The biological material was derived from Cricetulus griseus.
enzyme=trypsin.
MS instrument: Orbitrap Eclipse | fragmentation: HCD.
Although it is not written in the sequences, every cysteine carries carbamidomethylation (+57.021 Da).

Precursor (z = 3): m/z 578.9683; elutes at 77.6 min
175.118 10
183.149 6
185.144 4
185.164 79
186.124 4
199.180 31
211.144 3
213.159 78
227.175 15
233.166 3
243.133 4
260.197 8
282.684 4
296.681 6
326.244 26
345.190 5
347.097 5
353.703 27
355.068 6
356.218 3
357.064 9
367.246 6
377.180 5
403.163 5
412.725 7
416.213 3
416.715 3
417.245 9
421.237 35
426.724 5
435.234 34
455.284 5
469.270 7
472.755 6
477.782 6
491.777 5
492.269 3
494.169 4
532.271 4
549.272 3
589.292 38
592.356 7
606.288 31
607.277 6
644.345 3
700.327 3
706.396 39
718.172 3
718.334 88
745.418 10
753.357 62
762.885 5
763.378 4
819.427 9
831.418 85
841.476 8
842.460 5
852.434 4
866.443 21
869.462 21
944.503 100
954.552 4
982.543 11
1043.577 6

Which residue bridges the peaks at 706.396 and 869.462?
That is a gap of 163.066, so it matches tyrosine (Y) (residue mass 163.063).

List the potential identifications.
PLRPQNYLFGCELK (0.99)

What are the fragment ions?
175.118	b3-H2O++
183.149	a2
211.144	b2
260.197	y2
296.681	b5++
345.190	b6-NH3++
353.703	b6++
367.246	b3
377.180	y6++
403.163	internal CEL
426.724	b7-NH3++
435.234	b7++
491.777	b8++
494.169	internal FGCE
549.272	y4
592.356	b5
606.288	y5
706.396	b6
753.357	y6
762.885	y12++
763.378	internal PQNYLF
819.427	y13++
852.434	b7-NH3
866.443	y7
869.462	b7
954.552	a8
982.543	b8